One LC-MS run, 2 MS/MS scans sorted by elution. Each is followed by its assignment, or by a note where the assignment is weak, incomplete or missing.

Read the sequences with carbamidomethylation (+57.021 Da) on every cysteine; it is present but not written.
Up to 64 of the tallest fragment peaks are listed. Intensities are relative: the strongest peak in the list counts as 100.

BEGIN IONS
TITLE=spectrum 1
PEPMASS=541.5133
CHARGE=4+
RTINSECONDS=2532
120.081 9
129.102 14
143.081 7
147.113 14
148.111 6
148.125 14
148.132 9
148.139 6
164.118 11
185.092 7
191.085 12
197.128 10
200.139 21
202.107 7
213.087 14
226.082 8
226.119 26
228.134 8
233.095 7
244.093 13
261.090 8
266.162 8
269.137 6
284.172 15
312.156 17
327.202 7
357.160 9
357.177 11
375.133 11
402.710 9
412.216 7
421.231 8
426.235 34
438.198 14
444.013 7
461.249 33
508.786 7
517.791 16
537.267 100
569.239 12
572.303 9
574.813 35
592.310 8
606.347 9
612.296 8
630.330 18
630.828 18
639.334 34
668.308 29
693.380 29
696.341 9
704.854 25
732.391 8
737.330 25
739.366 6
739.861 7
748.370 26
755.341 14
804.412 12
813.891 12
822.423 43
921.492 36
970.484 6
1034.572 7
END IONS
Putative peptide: TTRDRVPTYQYNMNFEK 0.65
Marked peaks: {"120.081": "immonium F", "129.102": "y1-H2O", "147.113": "y1", "185.092": "b2-H2O", "269.137": "y4(2+)", "537.267": "y4", "569.239": "internal YQYN", "630.330": "b5", "668.308": "y5", "739.366": "b12-H2O(2+)", "739.861": "b12-NH3(2+)", "748.370": "b12(2+)", "813.891": "b13(2+)"}

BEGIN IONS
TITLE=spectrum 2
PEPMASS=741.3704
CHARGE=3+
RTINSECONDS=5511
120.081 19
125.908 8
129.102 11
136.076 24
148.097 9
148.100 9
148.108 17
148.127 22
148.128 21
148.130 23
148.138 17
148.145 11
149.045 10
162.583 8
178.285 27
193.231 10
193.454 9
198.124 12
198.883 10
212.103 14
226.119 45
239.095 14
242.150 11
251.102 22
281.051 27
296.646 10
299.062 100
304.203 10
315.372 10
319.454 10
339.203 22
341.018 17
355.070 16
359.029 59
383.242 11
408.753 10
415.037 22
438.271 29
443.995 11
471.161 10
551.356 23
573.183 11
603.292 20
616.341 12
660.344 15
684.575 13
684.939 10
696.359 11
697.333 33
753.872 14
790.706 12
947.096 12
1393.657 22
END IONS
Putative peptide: DYPQLVLPNFDM[Oxidation]LYNHVK 0.60
Marked peaks: {"120.081": "immonium F", "129.102": "y1-H2O", "136.076": "immonium Y", "251.102": "a2", "383.242": "y3", "660.344": "y5", "697.333": "y11(2+)", "753.872": "y12(2+)", "1393.657": "y11"}

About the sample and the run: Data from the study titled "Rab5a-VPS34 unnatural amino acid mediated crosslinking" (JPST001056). The sample was prepared from Homo sapiens. The study maps where GTP-bound Rab5a binds the human VPS34 lipid kinase complex II, using a Rab5a mutant carrying the crosslinking unnatural amino acid BrCO6K at position 84. Purified VPS34 alone or complex II was incubated with Rab5a-GTP-BrCO6K. The crosslinked gel band near 126 kDa from each reaction was analysed by LC-MS/MS to identify crosslinked residues. Sample conditions: material: SDS-PAGE gel band of crosslinked product (~126 kDa); treatment: crosslinking with Rab5a(Q79L)-GTP carrying BrCO6K at position 84; crosslinking partner: VPS34 complex II. Protease used: trypsin. Acquired on Orbitrap Fusion Lumos.